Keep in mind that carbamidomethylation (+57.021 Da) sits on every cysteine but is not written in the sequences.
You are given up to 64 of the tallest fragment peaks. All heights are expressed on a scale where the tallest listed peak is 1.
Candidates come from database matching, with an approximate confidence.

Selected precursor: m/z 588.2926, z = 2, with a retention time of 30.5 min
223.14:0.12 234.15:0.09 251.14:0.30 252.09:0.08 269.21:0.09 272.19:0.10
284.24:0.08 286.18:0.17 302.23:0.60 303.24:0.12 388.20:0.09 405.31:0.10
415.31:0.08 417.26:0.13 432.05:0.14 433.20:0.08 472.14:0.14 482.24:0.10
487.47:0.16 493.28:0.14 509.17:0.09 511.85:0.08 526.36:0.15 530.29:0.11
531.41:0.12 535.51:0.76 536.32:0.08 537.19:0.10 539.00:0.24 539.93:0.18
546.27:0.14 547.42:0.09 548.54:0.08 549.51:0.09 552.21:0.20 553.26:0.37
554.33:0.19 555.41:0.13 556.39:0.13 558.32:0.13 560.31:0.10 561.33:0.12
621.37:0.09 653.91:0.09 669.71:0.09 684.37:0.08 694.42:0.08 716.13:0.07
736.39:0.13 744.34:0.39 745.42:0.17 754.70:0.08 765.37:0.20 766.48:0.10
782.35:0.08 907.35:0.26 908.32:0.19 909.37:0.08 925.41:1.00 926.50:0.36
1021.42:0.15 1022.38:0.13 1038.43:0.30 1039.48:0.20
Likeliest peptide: HLCAVYYNK[Label:13C(6)15N(2)]
Confidence: almost certain, 99%
Modifications: a heavy SILAC label on K9
Monoisotopic mass: 1174.5685 Da
Mass error: +1.9 ppm
Share of listed intensity explained: 37%
Backbone bonds with an ion: 7 of 8
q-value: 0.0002
Protein match: Phenylalanine--tRNA ligase beta subunit (FARSB, Q9NSD9)
Position in protein: 496-504
Neutral mass: 1174.571 Da
Residues whose order the peaks leave open: V5-Y6
Annotation: a2 (223.14) | b2 (251.14) | y2 (269.21) | b4 (482.24) | y5 (694.42) | b6 (744.34) | b6 13C (745.42) | y6 (765.37) | y6 13C (766.48) | b7 (907.35) | b7 13C (908.32) | y7 (925.41) | y7 13C (926.50) | b8 (1021.42) | y8 (1038.43) | y8 13C (1039.48)

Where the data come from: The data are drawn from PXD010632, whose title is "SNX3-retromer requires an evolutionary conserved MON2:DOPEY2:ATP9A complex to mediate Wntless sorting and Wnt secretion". Taxon: Homo sapiens. Experimental condition: strain: RPE-1; material: cell lysate; extract: GFP nanotrap immunoprecipitation; silac channels: GFP (light), GFP-SNX3 (medium), GFP-SNX12 (heavy). Proteolysis was carried out with trypsin. Instrument used: LTQ Orbitrap Velos. Fragmentation used: CID. MS2 resolution: low (0.5 m/z tolerance).